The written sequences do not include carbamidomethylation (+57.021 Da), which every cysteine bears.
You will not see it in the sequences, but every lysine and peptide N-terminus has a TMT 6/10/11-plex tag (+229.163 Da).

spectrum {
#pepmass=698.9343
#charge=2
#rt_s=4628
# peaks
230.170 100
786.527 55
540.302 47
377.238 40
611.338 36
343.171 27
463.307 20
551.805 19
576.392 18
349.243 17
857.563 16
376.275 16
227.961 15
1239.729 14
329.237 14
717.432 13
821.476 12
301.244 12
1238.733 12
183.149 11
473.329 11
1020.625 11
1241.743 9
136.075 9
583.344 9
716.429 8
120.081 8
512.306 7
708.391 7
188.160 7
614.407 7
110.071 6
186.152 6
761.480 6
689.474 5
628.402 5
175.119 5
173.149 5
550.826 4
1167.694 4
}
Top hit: FYAPILSK 99%
Formula: C63[13C]8H111N11[15N]2O15
Calculated mass: 1395.8532 Da
Precursor mass error: +0.6 ppm
Share of listed intensity explained: 66%
Cleavages seen: 7 of 7
Neutral mass: 1395.854 Da
Order not shown by the fragments: none
Fragment ions: 376.275 y1, 463.307 y2, 576.392 y3, 689.474 y4, 786.527 y5, 857.563 y6, 1020.625 y7, 377.238 b1, 540.302 b2, 611.338 b3, 708.391 b4, 821.476 b5, 349.243 a1, 512.306 a2, 583.344 a3, 120.081 imm(F), 136.075 imm(Y), 230.170 tag ion

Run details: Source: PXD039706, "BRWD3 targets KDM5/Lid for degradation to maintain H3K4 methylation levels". Organism of origin: Drosophila melanogaster. Recorded for this sample: material: embryos; time: 18-24 h after egg laying; extract: anti-HA immunoprecipitation; mixed conditions: BRWD3-HA IP and Oregon-R control IP, 3 replicates each. Protease used: trypsin. Setup: Orbitrap Fusion, HCD.